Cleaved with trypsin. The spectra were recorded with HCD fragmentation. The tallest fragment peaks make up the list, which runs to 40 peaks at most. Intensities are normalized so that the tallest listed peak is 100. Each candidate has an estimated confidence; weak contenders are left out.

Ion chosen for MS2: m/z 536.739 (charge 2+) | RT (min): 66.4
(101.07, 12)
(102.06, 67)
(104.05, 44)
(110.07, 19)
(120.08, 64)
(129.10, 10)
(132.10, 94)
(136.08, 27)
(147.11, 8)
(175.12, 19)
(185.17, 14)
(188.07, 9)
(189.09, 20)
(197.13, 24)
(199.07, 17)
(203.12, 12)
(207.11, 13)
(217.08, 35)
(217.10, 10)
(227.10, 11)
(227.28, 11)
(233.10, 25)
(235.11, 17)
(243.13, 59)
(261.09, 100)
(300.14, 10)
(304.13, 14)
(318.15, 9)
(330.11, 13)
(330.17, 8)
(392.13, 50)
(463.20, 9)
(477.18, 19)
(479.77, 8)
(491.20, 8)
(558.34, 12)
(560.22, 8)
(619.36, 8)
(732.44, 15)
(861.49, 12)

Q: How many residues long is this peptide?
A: 9 residues in total.

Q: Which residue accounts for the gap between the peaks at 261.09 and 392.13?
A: A difference of 131.04 is observed; it matches methionine (M), residue mass 131.04.

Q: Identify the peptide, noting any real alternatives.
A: MEMVSFSEL (near certain, 98%)

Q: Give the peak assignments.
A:
- y1, 132.10
- b2, 261.09
- b3, 392.13
- b4, 491.20
- y2-H2O, 243.13
- y3-H2O, 330.17
- b5-H2O, 560.22
- a2, 233.10
- a4, 463.20
- int. SE-CO, 189.09
- int. SE-H2O, 199.07
- int. SF-CO, 207.11
- int. SE, 217.08
- int. SF-H2O, 217.10
- int. SF, 235.11
- int. MVS-H2O, 300.14
- int. MVS, 318.15
- immonium E, 102.06
- immonium M, 104.05
- immonium F, 120.08

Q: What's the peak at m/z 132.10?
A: m/z 132.10 is y1: the last residue (L), charge 1+.

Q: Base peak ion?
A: Ion: b2. m/z: 261.09. Corresponds to the first 2 residues (ME), charge 1+.